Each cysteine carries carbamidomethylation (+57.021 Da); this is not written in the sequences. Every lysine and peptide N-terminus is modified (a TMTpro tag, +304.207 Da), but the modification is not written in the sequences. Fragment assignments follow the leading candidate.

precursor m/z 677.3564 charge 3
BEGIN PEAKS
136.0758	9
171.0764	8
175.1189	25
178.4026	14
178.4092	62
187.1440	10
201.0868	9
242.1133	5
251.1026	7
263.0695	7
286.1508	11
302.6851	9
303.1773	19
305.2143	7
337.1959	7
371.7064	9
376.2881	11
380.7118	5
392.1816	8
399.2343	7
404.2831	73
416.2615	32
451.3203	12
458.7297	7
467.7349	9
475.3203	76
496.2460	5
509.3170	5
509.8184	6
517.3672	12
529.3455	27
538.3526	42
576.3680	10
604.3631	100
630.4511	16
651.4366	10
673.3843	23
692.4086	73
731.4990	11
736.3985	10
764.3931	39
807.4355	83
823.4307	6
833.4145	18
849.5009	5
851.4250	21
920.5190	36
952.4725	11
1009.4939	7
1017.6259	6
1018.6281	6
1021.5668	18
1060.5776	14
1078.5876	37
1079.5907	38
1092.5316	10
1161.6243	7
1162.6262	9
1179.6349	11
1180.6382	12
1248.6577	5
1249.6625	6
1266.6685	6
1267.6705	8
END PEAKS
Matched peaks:
136.08	immonium Y
175.12	y1
201.09	int AE
286.15	y2-17
303.18	y2
305.21	intact tag
376.29	a1
392.18	int LDY
399.23	y3-17
404.28	b1
416.26	y3
475.32	b2
529.35	y4
576.37	a3
604.36	b3
692.41	y5
736.40	a4
764.39	b4
807.44	y6
823.43	a5
833.41	b5-18
851.43	b5
920.52	y7
952.47	b6
1009.49	b7
1021.57	y8
1060.58	y9-18
1078.59	y9
1079.59	y9+i
1092.53	b8-18
1161.62	y10-18
1162.63	y10-18+i
1179.63	y10
1180.64	y10+i
1248.66	y11-18
1249.66	y11-18+i
1266.67	y11
1267.67	y11+i
Ranked matches:
1) VAECSTGTLDYILQR [very high]
Mods: only the fixed ones | Chemical formula: C81[13C]7H145N21[15N]2O29S | Precursor error: -0.1 ppm | Explained intensity: 74% | Bonds covered: 14 of 14 | Protein match: Alpha-ketoglutarate-dependent dioxygenase FTO (FTO, Q9C0B1) | Species: Homo sapiens | Measured neutral mass: 2029.047 Da | Residues whose order the peaks leave open: none

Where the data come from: Sample origin: Homo sapiens. The enzyme used for digestion was trypsin. For these measurements the instrument was Orbitrap Fusion Lumos and fragmentation was done by HCD.